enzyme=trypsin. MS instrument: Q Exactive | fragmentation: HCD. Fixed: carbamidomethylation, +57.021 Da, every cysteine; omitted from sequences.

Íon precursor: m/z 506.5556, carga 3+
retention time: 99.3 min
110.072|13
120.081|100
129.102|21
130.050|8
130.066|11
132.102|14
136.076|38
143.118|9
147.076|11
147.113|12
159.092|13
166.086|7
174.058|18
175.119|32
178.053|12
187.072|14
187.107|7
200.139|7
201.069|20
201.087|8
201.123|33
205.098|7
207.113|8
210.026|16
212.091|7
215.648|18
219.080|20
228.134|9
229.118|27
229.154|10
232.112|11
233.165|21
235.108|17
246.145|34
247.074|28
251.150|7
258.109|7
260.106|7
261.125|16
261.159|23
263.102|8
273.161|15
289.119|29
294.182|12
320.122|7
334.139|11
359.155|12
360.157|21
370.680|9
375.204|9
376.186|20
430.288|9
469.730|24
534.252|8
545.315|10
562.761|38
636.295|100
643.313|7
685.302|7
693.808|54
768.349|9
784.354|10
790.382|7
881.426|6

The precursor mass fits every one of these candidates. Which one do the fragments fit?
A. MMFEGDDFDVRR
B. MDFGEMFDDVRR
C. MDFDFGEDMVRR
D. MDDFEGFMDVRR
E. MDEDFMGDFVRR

B
b and y ions with a match: 6 for A, 11 for B, 7 for C, 8 for D and 7 for E.

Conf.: 99%
Interpreted peaks: immonium F = 120.081; y(1) = 175.119; int GE = 187.072; int FG = 205.098; y(3)++ = 215.648; a(2) = 219.080; int DF-CO = 235.108; b(2) = 247.074; int DF = 263.102; y(4)++ = 273.161; int DFG = 320.122; int FGE = 334.139; y(3) = 430.288; y(7)++ = 469.730; y(8)++ = 534.252; y(4) = 545.315; y(9)++ = 562.761; y(10)++ = 636.295; y(5)-NH3 = 643.313; y(11)-NH3++ = 685.302; y(11)++ = 693.808; y(6)-NH3 = 790.382